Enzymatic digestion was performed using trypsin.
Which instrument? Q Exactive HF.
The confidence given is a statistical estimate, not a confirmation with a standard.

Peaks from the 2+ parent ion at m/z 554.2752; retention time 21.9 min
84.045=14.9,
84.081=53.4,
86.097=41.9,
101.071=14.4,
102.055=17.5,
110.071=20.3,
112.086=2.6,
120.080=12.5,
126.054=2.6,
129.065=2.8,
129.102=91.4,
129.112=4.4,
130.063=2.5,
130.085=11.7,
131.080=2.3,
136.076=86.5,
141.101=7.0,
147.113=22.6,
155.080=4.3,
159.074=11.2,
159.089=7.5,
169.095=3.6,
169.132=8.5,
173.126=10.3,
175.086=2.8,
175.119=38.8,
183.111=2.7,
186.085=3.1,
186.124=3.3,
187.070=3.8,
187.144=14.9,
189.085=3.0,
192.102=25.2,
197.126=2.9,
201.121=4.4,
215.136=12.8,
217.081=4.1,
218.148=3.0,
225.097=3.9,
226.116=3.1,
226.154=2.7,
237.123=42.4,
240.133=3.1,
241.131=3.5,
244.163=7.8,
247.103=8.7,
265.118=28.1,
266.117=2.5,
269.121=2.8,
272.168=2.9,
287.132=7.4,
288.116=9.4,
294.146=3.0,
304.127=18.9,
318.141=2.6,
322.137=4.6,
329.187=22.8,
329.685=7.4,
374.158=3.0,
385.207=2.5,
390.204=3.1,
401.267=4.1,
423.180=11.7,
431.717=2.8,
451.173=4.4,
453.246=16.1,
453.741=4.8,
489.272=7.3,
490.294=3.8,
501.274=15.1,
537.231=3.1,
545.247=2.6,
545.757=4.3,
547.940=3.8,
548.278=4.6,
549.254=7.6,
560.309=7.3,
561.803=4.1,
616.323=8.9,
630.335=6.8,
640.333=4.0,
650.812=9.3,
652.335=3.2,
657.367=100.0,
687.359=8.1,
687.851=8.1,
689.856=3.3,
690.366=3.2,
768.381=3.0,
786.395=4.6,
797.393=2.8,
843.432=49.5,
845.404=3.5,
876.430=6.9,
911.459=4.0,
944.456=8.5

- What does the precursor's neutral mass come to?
  Applying (m/z − 1.00728) × 2 yields 1106.536 Da.

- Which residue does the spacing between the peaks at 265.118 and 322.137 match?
  Observed 57.019, residue mass 57.021, matched to glycine (G).

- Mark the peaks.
  175.12 (y1 +R), 390.20 (y3 +TN), 489.27 (y4 +V), 560.31 (y5 +A), 657.37 (y6 +P), 329.19 (y6++), 786.40 (y7 +E), 843.43 (y8 +G), 944.46 (y9 +T), 265.12 (b2 +YT), 322.14 (b3 +G), 451.17 (b4 +E), 640.33 (y6-NH3), 768.38 (y7-H2O), 247.10 (b2-H2O), 304.13 (b3-H2O), 237.12 (a2), 294.15 (a3), 545.76 (precursor-NH3++), 288.12 (int(TGE)), 84.05 (immonium E-H2O), 102.06 (immonium E), 112.09 (immonium R-NH3), 129.11 (immonium R), 136.08 (immonium Y)

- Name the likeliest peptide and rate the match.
  #1 YTGEPAVTNR | almost certain, 99%